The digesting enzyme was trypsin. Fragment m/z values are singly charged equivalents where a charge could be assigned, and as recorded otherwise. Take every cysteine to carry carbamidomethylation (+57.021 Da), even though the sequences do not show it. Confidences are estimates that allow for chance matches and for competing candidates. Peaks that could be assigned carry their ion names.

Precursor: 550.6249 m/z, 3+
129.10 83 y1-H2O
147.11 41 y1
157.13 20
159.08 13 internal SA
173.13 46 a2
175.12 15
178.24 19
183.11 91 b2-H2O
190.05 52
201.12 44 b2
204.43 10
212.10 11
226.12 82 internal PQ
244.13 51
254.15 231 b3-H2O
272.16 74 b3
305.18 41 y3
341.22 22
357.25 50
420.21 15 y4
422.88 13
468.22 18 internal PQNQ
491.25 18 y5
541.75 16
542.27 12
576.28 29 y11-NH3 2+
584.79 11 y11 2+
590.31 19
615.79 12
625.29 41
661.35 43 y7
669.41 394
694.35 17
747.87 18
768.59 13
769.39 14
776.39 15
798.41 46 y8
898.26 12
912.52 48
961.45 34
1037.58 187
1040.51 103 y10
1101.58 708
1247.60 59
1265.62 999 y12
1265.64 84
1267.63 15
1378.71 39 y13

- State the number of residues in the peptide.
  It has 16 residues.

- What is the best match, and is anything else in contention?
  LSAIPQNQHAVADSAK
Match confidence: 0.99
Next best: none

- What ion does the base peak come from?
  Peak at m/z 1265.62, assigned y12: the last 12 residues (PQNQHAVADSAK), charge 1+.

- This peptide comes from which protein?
  Talin-1 isoform X1 (LOC113499982, A0A7E5W6Y1, Trichoplusia ni), residues 1960 to 1975.

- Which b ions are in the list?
  b2 and b3.

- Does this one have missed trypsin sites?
  No.